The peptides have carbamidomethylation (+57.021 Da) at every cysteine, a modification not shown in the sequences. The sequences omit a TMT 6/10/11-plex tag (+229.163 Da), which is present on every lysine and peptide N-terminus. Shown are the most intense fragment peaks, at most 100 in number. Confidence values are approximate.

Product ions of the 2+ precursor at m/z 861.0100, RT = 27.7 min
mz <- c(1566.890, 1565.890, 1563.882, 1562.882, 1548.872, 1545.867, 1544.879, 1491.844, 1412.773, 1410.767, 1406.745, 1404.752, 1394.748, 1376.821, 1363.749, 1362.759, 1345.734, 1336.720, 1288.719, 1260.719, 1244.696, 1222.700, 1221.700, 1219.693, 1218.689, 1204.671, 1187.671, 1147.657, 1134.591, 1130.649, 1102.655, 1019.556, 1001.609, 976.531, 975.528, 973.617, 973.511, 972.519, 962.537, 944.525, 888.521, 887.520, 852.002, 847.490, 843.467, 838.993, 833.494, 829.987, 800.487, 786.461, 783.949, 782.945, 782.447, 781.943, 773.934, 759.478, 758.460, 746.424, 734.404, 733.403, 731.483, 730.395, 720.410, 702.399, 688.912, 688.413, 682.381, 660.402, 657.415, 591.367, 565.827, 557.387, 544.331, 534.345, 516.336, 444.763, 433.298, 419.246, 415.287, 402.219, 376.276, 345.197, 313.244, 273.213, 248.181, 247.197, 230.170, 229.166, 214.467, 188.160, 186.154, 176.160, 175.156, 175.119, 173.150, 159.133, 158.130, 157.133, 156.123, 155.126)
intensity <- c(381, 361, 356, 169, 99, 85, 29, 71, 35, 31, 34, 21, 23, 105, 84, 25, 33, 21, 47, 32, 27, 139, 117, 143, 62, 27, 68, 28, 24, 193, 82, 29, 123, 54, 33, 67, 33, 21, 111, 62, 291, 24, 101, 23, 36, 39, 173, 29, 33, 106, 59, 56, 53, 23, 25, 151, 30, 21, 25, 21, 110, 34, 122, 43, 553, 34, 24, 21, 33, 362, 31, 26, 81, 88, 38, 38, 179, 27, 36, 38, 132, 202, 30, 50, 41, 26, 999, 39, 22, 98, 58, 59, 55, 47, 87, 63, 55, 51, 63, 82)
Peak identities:
whole tag	230.170
y9++	688.912
y4	591.367
b4	888.521
b1	345.197
b6	1130.649
y2	433.298
y6	833.494
b3	759.478
y1	376.276
b5	1001.609
y5	720.410
y7	962.537
a3	731.483
y9	1376.821
p-H2O++	852.002
y3	534.345
a6	1102.655
internal GKE	544.331
b7	1187.671
y7-H2O	944.525
b8	1288.719
y5-H2O	702.399
b2	402.219
y3-H2O	516.336
y2-H2O	415.287
b9	1345.734
internal GKEL	657.415
a8	1260.719
b6++	565.827
y8++	660.402
Proposed sequence: DGKELEGTGK
P(correct): 99%
Formula: C66[13C]12H132N15[15N]3O24
Monoisotopic mass: 1719.9975 Da
Error: +4.6 ppm
Backbone bonds with an ion: 9 of 9
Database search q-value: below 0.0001
Source protein: Titin (Ttn, A2ASS6)
Residues: 23287-23296
Observed mass: 1720.005 Da
Order not fixed by the main ion series: none

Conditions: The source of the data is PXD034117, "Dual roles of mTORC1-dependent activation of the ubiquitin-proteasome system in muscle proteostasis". In terms of species, the sample is from Mus musculus. Conditions of this sample: material: skeletal muscle. The digest was prepared with trypsin. The spectra were recorded on Q Exactive HF.